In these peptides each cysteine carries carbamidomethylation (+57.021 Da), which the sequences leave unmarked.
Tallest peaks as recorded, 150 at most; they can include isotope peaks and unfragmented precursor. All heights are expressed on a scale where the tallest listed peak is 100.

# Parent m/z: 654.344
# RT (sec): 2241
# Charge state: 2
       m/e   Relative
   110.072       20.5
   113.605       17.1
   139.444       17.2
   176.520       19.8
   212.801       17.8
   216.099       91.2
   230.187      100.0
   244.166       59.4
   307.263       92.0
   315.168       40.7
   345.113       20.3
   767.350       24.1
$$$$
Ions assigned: b2 at 216.099 | y2 at 244.166 | b3 at 315.168 | y7 at 767.350
Potential peptides:
1. SQVILSTGYDPK - 0.90
Chemical formula: C58H94N14O20
Theoretical neutral mass: 1306.6769 Da
Intensity explained: 41%
Cleavages seen: 4 of 11
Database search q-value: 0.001
Taxon: Ixodes ricinus
Measured neutral mass: 1306.673 Da
Order not fixed by the main ion series: S1-Q2, S6-D10, P11-K12

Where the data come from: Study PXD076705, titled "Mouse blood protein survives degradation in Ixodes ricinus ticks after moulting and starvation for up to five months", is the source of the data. Taxon: Ixodes ricinus. Proteins were digested with trypsin. The peptide ions were fragmented by HCD; the mass spectrometer was Q Exactive HF.